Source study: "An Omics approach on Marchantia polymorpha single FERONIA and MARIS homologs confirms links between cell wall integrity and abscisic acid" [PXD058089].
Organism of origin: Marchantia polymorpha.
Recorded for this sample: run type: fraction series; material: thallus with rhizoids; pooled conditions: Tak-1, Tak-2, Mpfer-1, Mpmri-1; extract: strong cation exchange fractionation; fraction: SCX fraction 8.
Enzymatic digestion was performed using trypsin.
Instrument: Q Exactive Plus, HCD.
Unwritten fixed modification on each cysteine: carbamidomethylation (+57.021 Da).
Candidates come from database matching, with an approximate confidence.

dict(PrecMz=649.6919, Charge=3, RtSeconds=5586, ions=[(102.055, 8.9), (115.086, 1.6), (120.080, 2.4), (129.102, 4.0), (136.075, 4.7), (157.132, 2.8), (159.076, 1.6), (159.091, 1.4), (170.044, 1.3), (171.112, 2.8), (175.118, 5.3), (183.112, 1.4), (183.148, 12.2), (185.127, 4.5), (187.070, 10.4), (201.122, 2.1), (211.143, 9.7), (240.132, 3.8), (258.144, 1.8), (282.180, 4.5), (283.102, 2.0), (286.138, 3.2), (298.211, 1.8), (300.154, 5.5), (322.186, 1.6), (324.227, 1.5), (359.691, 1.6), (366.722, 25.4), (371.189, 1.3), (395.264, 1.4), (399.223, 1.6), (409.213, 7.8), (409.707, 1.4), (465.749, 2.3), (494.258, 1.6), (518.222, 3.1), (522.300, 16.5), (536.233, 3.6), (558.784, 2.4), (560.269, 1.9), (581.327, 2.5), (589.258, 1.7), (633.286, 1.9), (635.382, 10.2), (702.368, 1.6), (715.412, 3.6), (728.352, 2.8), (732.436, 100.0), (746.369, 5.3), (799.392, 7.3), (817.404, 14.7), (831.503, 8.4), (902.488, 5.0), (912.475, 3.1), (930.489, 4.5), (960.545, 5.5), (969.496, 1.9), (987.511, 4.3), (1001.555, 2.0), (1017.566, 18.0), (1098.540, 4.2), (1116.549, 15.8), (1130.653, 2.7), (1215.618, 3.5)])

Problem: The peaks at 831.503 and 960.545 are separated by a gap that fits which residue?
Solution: Gap: 129.042 | Match: glutamate (E) | Residue mass: 129.043

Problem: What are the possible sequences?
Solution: EKYDPLALGEVPLLSFR
Confidence: 0.99
Next best: none in contention

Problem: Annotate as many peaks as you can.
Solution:
732.436,y6
366.722,y6++
1017.566,y9
522.300,y4
1116.549,b10
817.404,b7
183.148,internal PL-CO
187.070,internal GE
635.382,y5
211.143,internal PL
102.055,a1
831.503,y7
409.213,y3
799.392,b7-H2O
960.545,y8
300.154,internal LGE
175.118,y1
746.369,b6
902.488,a8
136.075,Y immonium
282.180,internal PLA
930.489,b8
185.127,internal LA
987.511,b9
1098.540,b10-H2O
240.132,b2-H2O
536.233,b4
715.412,y6-NH3
1215.618,b11
286.138,internal GEV
518.222,b4-H2O
912.475,b8-H2O
728.352,b6-H2O
171.112,internal LG
157.132,internal LA-CO
1130.653,y10
581.327,internal PLALGE
120.080,F immonium
558.784,b10++
465.749,b8++
201.122,internal LS
969.496,b9-H2O
633.286,b5
298.211,internal LAL
258.144,b2
159.076,internal GE-CO
322.186,y2
399.223,internal LGEV
494.258,b9++
324.227,internal PLL
395.264,internal PLAL
183.112,internal LS-H2O
371.189,internal ALGE

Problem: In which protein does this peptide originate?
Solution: Anion-transporting ATPase-like domain-containing protein (Mp_7g02840, A0AAF6BVI3), residues 316 to 332; it is shared, with other genes numbering 1.

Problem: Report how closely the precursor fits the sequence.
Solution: Compared with the calculated m/z (649.6910), the error amounts to +1.3 ppm.

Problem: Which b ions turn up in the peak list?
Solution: b2, b4, b5, b6, b7, b8, b9, b10 and b11.